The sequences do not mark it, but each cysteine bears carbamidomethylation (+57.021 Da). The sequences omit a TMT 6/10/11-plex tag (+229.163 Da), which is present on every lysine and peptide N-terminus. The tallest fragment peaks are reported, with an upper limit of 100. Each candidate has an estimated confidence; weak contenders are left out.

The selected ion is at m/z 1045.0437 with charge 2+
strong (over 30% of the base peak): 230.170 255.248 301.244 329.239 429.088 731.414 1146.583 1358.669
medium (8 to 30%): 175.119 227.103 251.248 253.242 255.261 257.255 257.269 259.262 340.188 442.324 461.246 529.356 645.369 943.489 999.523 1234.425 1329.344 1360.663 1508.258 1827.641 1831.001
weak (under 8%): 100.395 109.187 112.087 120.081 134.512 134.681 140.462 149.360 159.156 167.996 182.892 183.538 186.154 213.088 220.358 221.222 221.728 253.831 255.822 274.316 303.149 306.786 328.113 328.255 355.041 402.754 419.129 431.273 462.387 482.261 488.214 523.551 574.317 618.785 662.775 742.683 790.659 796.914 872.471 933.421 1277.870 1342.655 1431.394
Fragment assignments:
y1: 175.119
y5: 461.246
y7: 645.369
y10: 999.523
y11: 1146.583
y13: 1358.669
b1: 329.239
b2: 442.324
b3: 529.356
b5: 731.414
b7: 943.489
a1: 301.244
DPD internal: 328.113
PEL internal: 340.188
PELAA internal: 482.261
PDFQ internal: 488.214
imm. R-NH3: 112.087
imm. F: 120.081
whole tag: 230.170
Matches:
1) VISSDPDFQPELAAAGSR - 0.99
Modifications: only the fixed ones; Elemental formula: C88[13C]4H146N23[15N]O31; Precursor mass error: +1.8 ppm; Intensity explained: 50%; Measured neutral mass: 2088.073 Da

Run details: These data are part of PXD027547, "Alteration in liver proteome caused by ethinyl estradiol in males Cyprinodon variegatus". The sample material stems from Cyprinodon variegatus. Conditions of this sample: run type: fraction series; material: liver; sex: male; TMT mix: 5 ethinyl estradiol 100 ng/L pools and 5 solvent control (DMSO) pools; time: 7 days exposure. Digested with trypsin. Mass spectrometer used: LTQ Orbitrap Elite.